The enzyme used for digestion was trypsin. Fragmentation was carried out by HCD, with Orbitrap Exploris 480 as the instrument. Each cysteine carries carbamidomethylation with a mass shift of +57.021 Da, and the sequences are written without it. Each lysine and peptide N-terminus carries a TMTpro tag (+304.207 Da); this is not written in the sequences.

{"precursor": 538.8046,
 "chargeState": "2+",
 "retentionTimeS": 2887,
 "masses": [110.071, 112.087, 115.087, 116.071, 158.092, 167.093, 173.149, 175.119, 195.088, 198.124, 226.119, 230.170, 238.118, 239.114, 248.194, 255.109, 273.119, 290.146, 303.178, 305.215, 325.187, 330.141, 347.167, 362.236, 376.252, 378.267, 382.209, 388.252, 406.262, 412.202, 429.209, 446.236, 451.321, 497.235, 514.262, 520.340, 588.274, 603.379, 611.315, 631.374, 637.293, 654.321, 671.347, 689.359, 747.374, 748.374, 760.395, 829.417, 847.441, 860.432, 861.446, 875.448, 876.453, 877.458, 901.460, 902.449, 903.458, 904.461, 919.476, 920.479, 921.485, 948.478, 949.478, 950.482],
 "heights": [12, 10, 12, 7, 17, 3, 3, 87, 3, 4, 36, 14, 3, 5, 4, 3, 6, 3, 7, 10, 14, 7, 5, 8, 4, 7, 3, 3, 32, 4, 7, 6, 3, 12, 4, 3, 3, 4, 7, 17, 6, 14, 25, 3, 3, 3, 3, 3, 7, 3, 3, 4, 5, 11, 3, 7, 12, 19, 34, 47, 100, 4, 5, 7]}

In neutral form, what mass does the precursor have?
1075.595 Da, where the mass equals 2 times (m/z − 1.00728).

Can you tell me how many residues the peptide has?
Peptide length = 7 residues.

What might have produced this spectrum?
TPQVGDR
Est. probability: 98%

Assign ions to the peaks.
175.119 y1+; 406.262 b1+; 671.347 y6+; 158.092 y1-NH3+; 631.374 b3+; 654.321 y6-NH3+; 325.187 int(PQV); 497.235 int(PQVGD); 305.215 tag ion; 112.087 immonium R-NH3; 429.209 y4-NH3+; 330.141 y3-NH3+; 378.267 a1+; 273.119 y2-NH3+; 446.236 y4+; 347.167 y3+; 603.379 a3+; 382.209 int(PQVG); 290.146 y2+

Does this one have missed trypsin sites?
None.

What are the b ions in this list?
b1 and b3.

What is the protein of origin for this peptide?
Cell division cycle and apoptosis regulator protein 1 (CCAR1, Q8IX12), residues 179 to 185.

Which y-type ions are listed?
y1, y2, y3, y4 and y6.